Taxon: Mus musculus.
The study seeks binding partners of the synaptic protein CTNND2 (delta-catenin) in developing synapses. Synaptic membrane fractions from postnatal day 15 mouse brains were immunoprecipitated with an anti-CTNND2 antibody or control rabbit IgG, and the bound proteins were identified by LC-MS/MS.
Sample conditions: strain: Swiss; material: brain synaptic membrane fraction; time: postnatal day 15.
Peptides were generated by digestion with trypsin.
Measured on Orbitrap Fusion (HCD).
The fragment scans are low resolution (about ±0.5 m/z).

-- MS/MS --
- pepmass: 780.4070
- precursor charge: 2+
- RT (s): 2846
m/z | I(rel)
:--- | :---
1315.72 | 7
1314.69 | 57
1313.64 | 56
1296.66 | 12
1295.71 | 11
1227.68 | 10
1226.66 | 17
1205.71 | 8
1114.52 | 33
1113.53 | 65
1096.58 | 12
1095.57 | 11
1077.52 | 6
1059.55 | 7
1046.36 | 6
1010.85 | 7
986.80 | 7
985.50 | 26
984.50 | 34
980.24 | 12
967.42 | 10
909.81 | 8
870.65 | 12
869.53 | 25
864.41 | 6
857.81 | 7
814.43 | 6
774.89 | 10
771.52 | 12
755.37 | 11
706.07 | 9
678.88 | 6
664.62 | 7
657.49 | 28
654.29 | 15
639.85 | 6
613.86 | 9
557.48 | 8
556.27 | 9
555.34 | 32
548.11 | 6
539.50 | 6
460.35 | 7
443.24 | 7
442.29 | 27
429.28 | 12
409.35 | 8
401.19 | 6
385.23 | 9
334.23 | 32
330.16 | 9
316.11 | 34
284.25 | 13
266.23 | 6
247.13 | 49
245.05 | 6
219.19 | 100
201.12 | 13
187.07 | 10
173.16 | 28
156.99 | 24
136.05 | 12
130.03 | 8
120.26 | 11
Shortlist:
#1 FVSIEDNTVLGTHK	confident
Mods: none
Elemental formula: C69H110N18O23
Calculated monoisotopic mass: 1558.7991 Da
Mass error: +0.2 ppm
Backbone bonds with an ion: 11 of 13
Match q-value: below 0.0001
Protein match: Mitochondrial tRNA-specific 2-thiouridylase 1 (Trmu, Q9DAT5)
Protein positions: 244-257
Organism: Mus musculus
Neutral mass: 1558.799 Da
Assigned peaks: a2 219.19, y10 1113.53, y12 isotope 1314.69, y12 1313.64, b2 247.13, b3-H2O 316.11, y9 984.50, y10 isotope 1114.52, b3 334.23, y5 555.34, y12++ 657.49, y4 442.29, y9 isotope 985.50, y8 869.53, y11 1226.66, y6 654.29, y2 284.25, precursor-H2O++ 771.52, b4-H2O 429.28, y12-NH3 1296.66, y8 isotope 870.65, y10-NH3 1096.58, y10-H2O 1095.57, y12-H2O 1295.71, y7 755.37, y9-NH3 967.42, y11 isotope 1227.68, y5 isotope 556.27, y11++ 613.86, y3 385.23, y1-NH3 130.03, y4 isotope 443.24, y2-H2O 266.23